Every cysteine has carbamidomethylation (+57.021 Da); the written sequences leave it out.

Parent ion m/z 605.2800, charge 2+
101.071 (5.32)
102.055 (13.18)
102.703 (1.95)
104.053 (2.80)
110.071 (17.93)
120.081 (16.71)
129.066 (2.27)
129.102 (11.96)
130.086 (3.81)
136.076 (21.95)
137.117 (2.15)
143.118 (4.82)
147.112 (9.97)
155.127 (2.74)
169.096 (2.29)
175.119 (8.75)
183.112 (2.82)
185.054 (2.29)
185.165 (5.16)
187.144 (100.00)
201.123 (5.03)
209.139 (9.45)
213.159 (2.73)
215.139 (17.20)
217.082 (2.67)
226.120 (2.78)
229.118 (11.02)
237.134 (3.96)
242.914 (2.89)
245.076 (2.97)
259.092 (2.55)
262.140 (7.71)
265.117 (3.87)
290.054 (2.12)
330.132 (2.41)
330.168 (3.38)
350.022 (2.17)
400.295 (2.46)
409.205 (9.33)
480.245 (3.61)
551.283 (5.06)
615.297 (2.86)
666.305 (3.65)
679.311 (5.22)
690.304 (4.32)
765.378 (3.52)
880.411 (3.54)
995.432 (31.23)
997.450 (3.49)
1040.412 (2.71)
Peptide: TLDDVDAAFDK
Certainty: good
PTMs: none | Elemental formula: C52H80N12O21 | Monoisotopic mass: 1208.5561 Da | Precursor error: -8.8 ppm | Explained intensity: 62% | Backbone bonds with an ion: 9 of 10 | Species: Homo sapiens | Precursor neutral mass: 1208.545 Da | Residues whose order the peaks leave open: T1-L2
Peaks accounted for: 120.08 -> immonium F | 129.10 -> y1-H2O | 130.09 -> y1-NH3 | 147.11 -> y1 | 187.14 -> a2 | 201.12 -> int LD-CO | 215.14 -> b2 | 229.12 -> int LD | 262.14 -> y2 | 330.13 -> int DDV | 330.17 -> b3 | 409.21 -> y3 | 480.25 -> y4 | 551.28 -> y5 | 666.31 -> y6 | 765.38 -> y7 | 880.41 -> y8 | 995.43 -> y9

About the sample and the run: The sample is from Homo sapiens. Fragmentation used: HCD.